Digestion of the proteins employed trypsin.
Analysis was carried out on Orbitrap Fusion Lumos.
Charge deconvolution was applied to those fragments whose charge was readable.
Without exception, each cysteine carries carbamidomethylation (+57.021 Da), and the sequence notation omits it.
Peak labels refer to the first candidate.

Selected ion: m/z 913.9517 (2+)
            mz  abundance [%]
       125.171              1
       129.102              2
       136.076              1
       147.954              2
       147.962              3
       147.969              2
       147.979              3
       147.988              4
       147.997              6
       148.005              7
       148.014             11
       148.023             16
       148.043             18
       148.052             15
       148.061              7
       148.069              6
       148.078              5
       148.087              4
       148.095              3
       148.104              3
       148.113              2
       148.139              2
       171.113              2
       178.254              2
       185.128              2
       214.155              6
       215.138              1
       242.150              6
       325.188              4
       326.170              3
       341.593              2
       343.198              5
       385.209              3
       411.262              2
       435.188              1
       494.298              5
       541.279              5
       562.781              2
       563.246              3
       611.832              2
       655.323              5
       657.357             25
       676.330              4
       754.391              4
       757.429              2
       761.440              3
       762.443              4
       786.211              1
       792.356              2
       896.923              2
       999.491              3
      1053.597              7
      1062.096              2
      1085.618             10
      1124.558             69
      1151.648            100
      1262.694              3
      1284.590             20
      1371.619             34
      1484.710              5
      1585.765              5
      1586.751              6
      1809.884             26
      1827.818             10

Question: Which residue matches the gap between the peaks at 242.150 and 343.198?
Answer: Delta = 101.048; match: threonine (T) (residue mass 101.048).

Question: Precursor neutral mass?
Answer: 1825.889 Da, i.e. (m/z − 1.00728) × 2.

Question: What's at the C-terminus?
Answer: R (arginine).

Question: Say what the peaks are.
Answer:
ion	m/z
y1 +R(+10)	185.128
y4 +PVC	541.279
y5 +N	655.323
y6 +V	754.391
y9 +PLC	1124.558
y9(2+)	562.781
y10 +C	1284.590
y11 +S	1371.619
y12 +L	1484.710
y13 +T	1585.765
b2 +QL	242.150
b3 +T	343.198
b3-H2O	325.188
b3-NH3	326.170
a2	214.155

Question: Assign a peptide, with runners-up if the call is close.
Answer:
1) QLTLSCPLCVNPVCR(+10), 99%

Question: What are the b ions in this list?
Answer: b2 and b3.

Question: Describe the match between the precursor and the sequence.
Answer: The error is +0.7 ppm, given a calculated m/z of 913.9511.